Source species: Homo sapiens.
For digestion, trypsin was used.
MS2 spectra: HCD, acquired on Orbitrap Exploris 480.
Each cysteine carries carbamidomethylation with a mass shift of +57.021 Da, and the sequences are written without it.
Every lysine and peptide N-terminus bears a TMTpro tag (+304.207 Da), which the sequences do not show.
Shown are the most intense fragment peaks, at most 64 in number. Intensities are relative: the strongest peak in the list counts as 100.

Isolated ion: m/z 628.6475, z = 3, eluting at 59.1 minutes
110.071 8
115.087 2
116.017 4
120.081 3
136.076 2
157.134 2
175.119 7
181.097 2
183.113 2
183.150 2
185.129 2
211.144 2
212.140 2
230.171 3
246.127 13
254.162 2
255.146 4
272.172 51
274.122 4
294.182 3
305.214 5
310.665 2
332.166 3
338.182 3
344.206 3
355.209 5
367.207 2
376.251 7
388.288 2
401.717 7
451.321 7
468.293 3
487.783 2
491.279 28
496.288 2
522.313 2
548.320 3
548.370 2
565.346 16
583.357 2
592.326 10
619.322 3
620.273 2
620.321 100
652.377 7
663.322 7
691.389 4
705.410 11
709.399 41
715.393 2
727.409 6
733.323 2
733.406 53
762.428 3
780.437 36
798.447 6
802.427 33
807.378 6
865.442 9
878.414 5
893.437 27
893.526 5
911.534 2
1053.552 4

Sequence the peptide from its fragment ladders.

Neutral precursor mass: 1882.921 Da, from m/z 628.6475 at charge 3+.

y-ion ladder, read starting at the C-terminus, from H2O plus a proton (19.018):
y1 175.119: +156.101 = R
y2 272.172: +97.053 = P
y? 663.322: +391.150 = a stretch of undetermined residues
y? 807.378: +144.056 = a mass that would fit G + S
y? 878.414: +71.036 = A
Between the last y ion and the whole peptide (MH+): 1005.51 = a stretch of undetermined residues

From the N-terminus, the b series, with one proton (1.007) as its origin:
b1 376.251: +375.244 = A with the terminal +304.21
b2 491.279: +115.028 = D
b3 620.321: +129.042 = E
b4 733.406: +113.085 = L/I
b5 893.437: +160.031 = C(+57.02)

Between the cleavages of b 893.437 and y 878.414, by the precursor mass: 113.08 = L/I

The steps fix ADELCLA[gap 144.056][gap 391.150]PR, where a mass stands for residues that they leave open. L = Leu or Ile.

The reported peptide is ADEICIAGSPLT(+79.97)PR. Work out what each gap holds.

144.056: GS, 144.053 by calculation
391.150: PLT(+79.97), 391.151 by calculation
Total: 1882.918 Da calculated, 1882.921 Da from the precursor.

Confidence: very high, 99%
Ions assigned:
ion	m/z
y1	175.119
y2	272.172
y5	663.322
y5^2	332.166
y7	807.378
y8	878.414
b1	376.251
b2	491.279
b3	620.321
b4	733.406
b5	893.437
y2-H2O	254.162
y2-NH3	255.146
y3-H3PO4	355.209
y4-H3PO4	468.293
y5-H3PO4	565.346
y6-H3PO4	652.377
y6-NH3	733.323
y7-H3PO4	709.399
y8-H3PO4	780.437
y9-H3PO4	893.526
y10-H3PO4	1053.552
b4-H2O	715.393
a3	592.326
a4	705.410
a5	865.442
internal IA-CO	157.134
internal PL-CO	183.150
internal IA	185.129
internal PL	211.144
internal IC-CO	246.127
internal IC	274.122
intact tag	305.214